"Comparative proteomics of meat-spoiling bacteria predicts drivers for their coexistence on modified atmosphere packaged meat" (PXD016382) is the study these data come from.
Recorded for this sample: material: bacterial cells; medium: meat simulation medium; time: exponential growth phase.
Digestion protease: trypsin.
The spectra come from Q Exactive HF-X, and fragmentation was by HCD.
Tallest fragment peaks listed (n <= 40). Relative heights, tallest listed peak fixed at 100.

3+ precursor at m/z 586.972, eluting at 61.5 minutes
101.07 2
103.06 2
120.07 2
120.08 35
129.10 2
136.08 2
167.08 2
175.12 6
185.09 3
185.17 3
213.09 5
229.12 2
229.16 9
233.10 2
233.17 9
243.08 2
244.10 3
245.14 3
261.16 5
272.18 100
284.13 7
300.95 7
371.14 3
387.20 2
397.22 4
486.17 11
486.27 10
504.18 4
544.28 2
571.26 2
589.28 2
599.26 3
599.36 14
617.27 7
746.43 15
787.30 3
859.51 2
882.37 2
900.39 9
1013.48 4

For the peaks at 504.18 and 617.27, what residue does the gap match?
Taking the difference yields 113.09, in agreement with leucine or isoleucine (L/I), residue mass 113.08.

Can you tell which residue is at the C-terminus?
Residue: arginine (R).

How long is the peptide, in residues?
15 residues.

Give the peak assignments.
175.12 is y1 | 272.18 is y2 | 387.20 is y3 | 486.27 is y4 | 599.36 is y5 | 746.43 is y6 | 504.18 is b4 | 617.27 is b5 | 900.39 is b8 | 1013.48 is b9 | 243.08 is b2-H2O | 371.14 is b3-H2O | 486.17 is b4-H2O | 599.26 is b5-H2O | 882.37 is b8-H2O | 233.10 is a2 | 589.28 is a5 | 185.09 is internal PD-CO | 213.09 is internal PD | 229.12 is internal DI | 233.17 is internal LF-CO | 244.10 is internal QD | 261.16 is internal LF | 284.13 is internal PDA | 397.22 is internal IPDA | 544.28 is internal PDALF | 101.07 is Imm-Q | 120.08 is Imm-F

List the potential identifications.
1) EMQDIPDALFIVDPR 0.99

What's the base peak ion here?
m/z 272.18 is labelled y2, which refers to the last 2 residues (PR), charge 1+.

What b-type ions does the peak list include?
b4, b5, b8 and b9.